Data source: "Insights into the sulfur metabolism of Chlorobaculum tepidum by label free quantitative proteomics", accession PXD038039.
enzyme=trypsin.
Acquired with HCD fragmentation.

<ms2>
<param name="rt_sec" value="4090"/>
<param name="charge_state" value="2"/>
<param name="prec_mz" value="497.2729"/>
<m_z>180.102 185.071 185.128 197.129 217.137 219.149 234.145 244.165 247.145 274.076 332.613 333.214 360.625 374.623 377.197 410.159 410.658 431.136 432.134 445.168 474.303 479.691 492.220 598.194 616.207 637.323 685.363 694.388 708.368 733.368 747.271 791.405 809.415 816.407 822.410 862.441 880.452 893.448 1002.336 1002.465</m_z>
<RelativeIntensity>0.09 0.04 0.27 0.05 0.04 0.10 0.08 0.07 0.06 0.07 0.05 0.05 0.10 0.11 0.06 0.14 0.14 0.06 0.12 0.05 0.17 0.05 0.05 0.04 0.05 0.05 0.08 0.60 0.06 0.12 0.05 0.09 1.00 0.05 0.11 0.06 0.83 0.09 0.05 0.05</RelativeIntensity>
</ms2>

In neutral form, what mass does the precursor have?
The value is 992.531 Da, the product of (m/z − 1.00728) and 2.

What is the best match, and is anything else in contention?
1. IADGYTVVR [0.99]

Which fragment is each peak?
y4 at 474.303 | y6 at 694.388 | y7 at 809.415 | y8 at 880.452 | b2 at 185.128 | y7-H2O at 791.405 | y8-H2O at 862.441

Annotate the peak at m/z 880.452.
m/z 880.452 is due to y8, that is, the last 8 residues (ADGYTVVR), charge 1+.

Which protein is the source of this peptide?
Leucine--tRNA ligase (leuS, Q8KBY2), residues 174 to 182.